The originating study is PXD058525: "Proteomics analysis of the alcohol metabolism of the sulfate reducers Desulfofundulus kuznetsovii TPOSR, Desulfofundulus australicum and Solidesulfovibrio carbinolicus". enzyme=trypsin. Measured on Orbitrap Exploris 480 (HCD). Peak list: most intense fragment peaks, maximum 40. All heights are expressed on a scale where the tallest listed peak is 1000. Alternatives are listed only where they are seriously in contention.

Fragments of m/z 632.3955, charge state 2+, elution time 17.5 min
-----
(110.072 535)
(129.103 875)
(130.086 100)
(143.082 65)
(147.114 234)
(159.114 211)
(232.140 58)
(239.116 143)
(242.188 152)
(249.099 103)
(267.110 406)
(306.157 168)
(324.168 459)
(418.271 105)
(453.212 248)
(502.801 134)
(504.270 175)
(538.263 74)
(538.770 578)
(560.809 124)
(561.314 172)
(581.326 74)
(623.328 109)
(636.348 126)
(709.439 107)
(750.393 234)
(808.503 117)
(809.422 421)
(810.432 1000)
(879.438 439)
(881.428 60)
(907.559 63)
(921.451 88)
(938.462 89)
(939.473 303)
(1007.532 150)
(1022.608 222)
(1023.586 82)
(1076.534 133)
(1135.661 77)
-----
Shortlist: {"KIDVVVHAAALK": "high, 99%"}
Precursor error: +4.3 ppm; Intensity explained: 27%; Cleavages seen: 5 of 11; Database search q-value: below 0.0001; Protein match: UDP-N-acetylglucosamine 4,6-dehydratase (Inverting) (pseB, A0A4P6HQN5); Measured neutral mass: 1262.776 Da
Peak annotations: 110.072 imm. H; 129.103 y1-H2O+; 130.086 y1-NH3+; 147.114 y1+; 242.188 b2+; 502.801 b10++; 709.439 y7+; 808.503 y8+; 1022.608 y10+
Further peaks fit a co-eluting peptide: SVHEPMYTGLK, 2+, precursor 631.32. Ions: 324.168 b3+; 418.271 y4+; 453.212 b4+; 809.422 y7+